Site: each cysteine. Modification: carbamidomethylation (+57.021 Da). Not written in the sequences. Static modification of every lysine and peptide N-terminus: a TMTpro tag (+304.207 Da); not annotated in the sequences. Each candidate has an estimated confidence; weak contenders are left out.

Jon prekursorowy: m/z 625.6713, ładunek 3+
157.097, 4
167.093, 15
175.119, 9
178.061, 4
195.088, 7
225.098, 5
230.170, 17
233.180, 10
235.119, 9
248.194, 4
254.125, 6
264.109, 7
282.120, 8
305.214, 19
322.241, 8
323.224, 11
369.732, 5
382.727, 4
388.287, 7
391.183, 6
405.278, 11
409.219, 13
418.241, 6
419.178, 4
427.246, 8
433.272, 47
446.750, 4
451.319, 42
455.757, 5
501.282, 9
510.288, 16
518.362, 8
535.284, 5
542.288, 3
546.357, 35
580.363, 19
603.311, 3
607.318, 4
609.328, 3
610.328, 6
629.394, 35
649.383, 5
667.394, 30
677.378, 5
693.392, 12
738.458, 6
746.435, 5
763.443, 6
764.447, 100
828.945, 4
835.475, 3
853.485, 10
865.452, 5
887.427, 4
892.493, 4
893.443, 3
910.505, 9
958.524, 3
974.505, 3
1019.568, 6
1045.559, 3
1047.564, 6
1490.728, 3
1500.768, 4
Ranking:
* QLM(ox)HSGHPSEK, 99%
Molecular formula: C68[13C]14H133N19[15N]4O24S
Theoretical neutral mass: 1873.9966 Da
Mass error: -2.4 ppm
Species: Rattus norvegicus
Measured neutral mass: 1873.992 Da
Residues whose order the peaks leave open: none
Assigned peaks:
int. GH-CO 167.093
int. GH 195.088
int. HS 225.098
int. HP 235.119
int. HSG-H2O 264.109
int. HSG 282.120
tag ion 305.214
y(4)++ 382.727
a(1) 405.278
int. HSGH 419.178
b(1) 433.272
y(1) 451.319
a(2) 518.362
b(2) 546.357
y(2) 580.363
b(3)-CH4SO 629.394
y(3)-H2O 649.383
y(3) 667.394
b(3) 693.392
y(4)-H2O 746.435
y(4) 764.447
b(5)-CH4SO 853.485
b(6)-CH4SO 910.505
y(6) 958.524
b(6) 974.505
y(7) 1045.559
b(7)-CH4SO 1047.564

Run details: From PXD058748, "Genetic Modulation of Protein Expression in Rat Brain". Sample species: Rattus norvegicus. The sample: material: whole brain. Peptides were generated by digestion with trypsin. Setup: Orbitrap Fusion, HCD.